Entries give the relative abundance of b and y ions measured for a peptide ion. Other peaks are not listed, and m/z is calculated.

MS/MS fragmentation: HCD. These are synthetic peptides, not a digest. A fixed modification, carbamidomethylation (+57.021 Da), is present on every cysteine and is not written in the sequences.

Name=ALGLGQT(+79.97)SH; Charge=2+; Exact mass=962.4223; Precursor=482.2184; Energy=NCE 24
# mz,rel_int,annotation
156.0768,30,y1
185.1284,320,b2
242.1499,280,b3
243.1088,40,y2
305.1050,20,y5^2
355.2340,60,b4
361.6471,50,y6^2
390.1578,160,y7^2
412.2554,10,b5
424.1228,30,y3
446.6999,160,y8^2
552.1814,20,y4
609.2028,639,y5
722.2869,110,y6
779.3083,999,y7
$$$$

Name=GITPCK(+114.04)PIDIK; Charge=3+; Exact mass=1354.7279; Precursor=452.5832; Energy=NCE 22
# mz,rel_int,annotation
147.1128,50,y1
171.1128,180,b2
260.1969,180,y2
272.1605,110,b3
293.1840,30,y5^2
375.2238,30,y3
386.1945,30,b6^2
414.2529,40,y6^2
488.3079,20,y4
494.2682,60,y7^2
542.7946,529,y8^2
585.3607,270,y5
593.3184,999,y9^2
987.5292,40,y7
$$$$

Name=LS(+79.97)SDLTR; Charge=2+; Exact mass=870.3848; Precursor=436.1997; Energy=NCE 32
# mz,rel_int,annotation
175.1190,350,y1
252.6425,10,y4^2
276.1666,290,y2
281.0897,70,b2
389.2507,999,y3
504.2776,480,y4
591.3097,649,y5
758.3080,150,y6
$$$$

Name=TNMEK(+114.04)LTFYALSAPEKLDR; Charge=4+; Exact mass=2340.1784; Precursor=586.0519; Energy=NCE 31
# mz,rel_int,annotation
175.1190,150,y1
216.0979,410,b2
347.1384,60,b3
379.2138,300,y6^2
403.2299,40,y3
414.7323,130,y7^2
416.2051,20,b6^2
421.5628,40,y11^3
458.2484,310,y8^2
466.7289,40,b7^2
476.1810,40,b4
514.7904,529,y9^2
531.3250,70,y4
540.2631,30,b8^2
550.3090,999,y10^2
622.6755,70,y15^3
631.8406,909,y11^2
660.3675,100,y5
665.6897,30,y16^3
705.3748,450,y12^2
709.3699,110,y17^3
718.3188,90,b5
755.8986,280,y13^2
757.4203,729,y6
812.4407,130,y14^2
828.4574,210,y7
831.4029,70,b6
915.4894,490,y8
932.4506,60,b7
1028.5735,110,y9
1079.5190,50,b8
1099.6106,90,y10
1262.6740,20,y11
$$$$

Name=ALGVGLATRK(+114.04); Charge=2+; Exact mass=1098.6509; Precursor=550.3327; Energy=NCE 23
# mz,rel_int,annotation
185.1284,130,b2
242.1499,160,b3
261.1557,70,y1
341.2183,280,b4
380.2272,30,y6^2
398.2398,90,b5
417.2568,40,y2
429.7614,70,y7^2
458.2722,330,y8^2
511.3239,130,b6
514.8142,40,y9^2
518.3045,210,y3
582.3610,60,b7
589.3416,400,y4
683.4086,10,b8
702.4257,160,y5
759.4471,999,y6
839.5098,40,b9
858.5156,50,y7
915.5370,310,y8
$$$$

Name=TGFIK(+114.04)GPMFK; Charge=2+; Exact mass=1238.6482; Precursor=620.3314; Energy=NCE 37
# mz,rel_int,annotation
147.1128,230,y1
159.0764,200,b2
294.1812,430,y2
306.1448,500,b3
411.2206,20,y6^2
419.2289,40,b4
425.2217,80,y3
467.7626,80,y7^2
522.2745,380,y4
541.2968,30,y8^2
579.2960,999,y5
661.3668,40,b5
718.3882,20,b6
821.4338,849,y6
934.5179,330,y7
1081.5863,60,y8
1138.6078,40,y9
$$$$

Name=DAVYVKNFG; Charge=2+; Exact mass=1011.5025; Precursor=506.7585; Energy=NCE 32
# mz,rel_int,annotation
187.0713,999,b2
223.1077,120,y2
286.1397,450,b3
337.1506,160,y3
449.2031,120,b4
465.2456,779,y4
564.3140,480,y5
727.3774,559,y6
790.4094,120,b7
826.4457,50,y7
$$$$

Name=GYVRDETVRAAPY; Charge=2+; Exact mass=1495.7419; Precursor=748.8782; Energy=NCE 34
# mz,rel_int,annotation
182.0812,30,y1
221.0921,220,b2
279.1339,999,y2
320.1605,40,b3
350.1711,70,y3
460.7273,10,b8^2
476.2616,100,b4
538.7778,370,b9^2
574.2964,90,b10^2
577.3093,60,y5
589.3016,50,y10^2
591.2885,150,b5
609.8149,160,b11^2
638.8359,60,y11^2
658.3413,60,b12^2
676.3777,40,y6
720.3311,110,b6
777.4254,140,y7
821.3788,100,b7
906.4680,170,y8
920.4472,80,b8
1021.4949,240,y9
$$$$

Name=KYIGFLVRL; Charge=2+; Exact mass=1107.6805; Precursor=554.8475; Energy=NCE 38
# mz,rel_int,annotation
132.1019,10,y1
288.2030,40,y2
292.1656,80,b2
387.2714,20,y3
405.2496,50,b3
500.3555,60,y4
647.4239,80,y5
704.4454,999,y6
817.5294,869,y7
821.4920,10,b7
980.5928,619,y8
$$$$

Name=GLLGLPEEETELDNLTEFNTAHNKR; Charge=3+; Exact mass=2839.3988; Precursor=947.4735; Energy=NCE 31
# mz,rel_int,annotation
171.1128,309,b2
175.1190,262,y1
284.1969,226,b3
303.2139,107,y2
341.2183,975,b4
417.2568,202,y3
420.7254,12,y7^2
454.3024,190,b5
494.2596,24,y8^2
554.3157,250,y4
558.7809,24,y9^2
609.3047,36,y10^2
625.3528,178,y5
665.8467,24,y11^2
722.8682,83,y12^2
726.4006,143,y6
780.3817,71,y13^2
836.9237,83,y14^2
840.4435,190,y7
901.4450,71,y15^2
951.9689,131,y16^2
987.5119,226,y8
1016.4902,95,y17^2
1081.0115,166,y18^2
1116.5544,166,y9
1145.5327,95,y19^2
1168.5732,12,b11
1194.0591,999,y20^2
1217.6022,309,y10
1250.6012,36,y21^2
1279.1119,95,y22^2
1330.6863,95,y11
1335.6539,24,y23^2
1444.7291,190,y12
1559.7561,131,y13
1672.8402,71,y14
1801.8827,36,y15
1902.9304,24,y16
$$$$

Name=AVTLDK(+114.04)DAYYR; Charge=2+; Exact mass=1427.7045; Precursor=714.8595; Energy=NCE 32
# mz,rel_int,annotation
171.1128,310,b2
175.1190,120,y1
272.1605,270,b3
338.1823,150,y2
385.2445,10,b4
429.2218,10,b7^2
465.2274,60,y6^2
500.2715,20,b5
501.2456,170,y3
522.7409,120,y7^2
572.2827,360,y4
579.2829,90,y8^2
629.8068,170,y9^2
687.3097,460,y5
742.4094,10,b6
929.4476,420,y6
1044.4745,999,y7
1157.5586,420,y8
1258.6062,579,y9
$$$$

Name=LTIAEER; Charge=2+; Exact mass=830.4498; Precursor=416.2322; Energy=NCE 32
# mz,rel_int,annotation
175.1190,200,y1
215.1390,250,b2
304.1616,370,y2
309.1663,20,y5^2
433.2041,160,y3
504.2412,809,y4
617.3253,999,y5
718.3730,480,y6
$$$$

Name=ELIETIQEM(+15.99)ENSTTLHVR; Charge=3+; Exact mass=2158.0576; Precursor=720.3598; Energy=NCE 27
# mz,rel_int,annotation
175.1190,150,y1
243.1339,679,b2
274.1874,120,y2
356.2180,100,b3
411.2463,260,y3
464.2540,20,y8^2
485.2606,30,b4
524.3303,80,y4
602.2930,180,y10^2
625.3780,100,y5
666.8143,190,y11^2
730.8436,549,y12^2
787.3856,549,y13^2
837.9094,949,y14^2
902.4307,999,y15^2
927.5007,200,y8
958.9727,639,y16^2
1015.5148,40,y17^2
1056.5432,130,y9
1203.5786,100,y10
1332.6212,150,y11
1460.6798,30,y12
$$$$